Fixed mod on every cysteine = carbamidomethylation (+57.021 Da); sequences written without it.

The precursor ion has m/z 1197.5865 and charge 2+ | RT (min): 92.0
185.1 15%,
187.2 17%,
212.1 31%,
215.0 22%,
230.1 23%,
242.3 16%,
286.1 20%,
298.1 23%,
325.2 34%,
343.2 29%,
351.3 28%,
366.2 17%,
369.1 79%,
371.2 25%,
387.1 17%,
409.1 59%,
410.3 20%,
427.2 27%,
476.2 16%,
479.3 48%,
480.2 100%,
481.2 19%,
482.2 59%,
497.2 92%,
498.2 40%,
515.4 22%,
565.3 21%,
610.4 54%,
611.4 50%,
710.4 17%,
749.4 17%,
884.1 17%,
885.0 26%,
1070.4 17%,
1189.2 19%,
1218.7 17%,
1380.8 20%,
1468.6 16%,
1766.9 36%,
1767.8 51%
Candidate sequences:
1) QTITALPTTSYFSSADSFGMIR	probable, 90%
Modifications: none; Formula: C106H164N26O35S; Monoisotopic mass: 2393.1573 Da; Error: +0.5 ppm; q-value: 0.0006; Precursor neutral mass: 2393.158 Da; Residues the ladder does not order: Q1-T2, T4-A5, P7-S10, Y11-F12, S13-D16, S17-F18, G19-R22
Peak identities: 212.1 [b2-H2O], 230.1 [b2], 325.2 [b3-H2O], 343.2 [b3], 427.2 [b4-NH3], 476.2 [y4], 497.2 [b5-H2O], 498.2 [b5-H2O iso1], 515.4 [b5], 610.4 [b6-H2O], 710.4 [y6], 884.1 [y16++], 1070.4 [y10], 1380.8 [y12], 1766.9 [y16]

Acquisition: The sample under study is from Methylorubrum extorquens PA1. The proteins underwent trypsin digestion. Acquired on Orbitrap Fusion with HCD. Fragment m/z values are accurate only to about 0.5.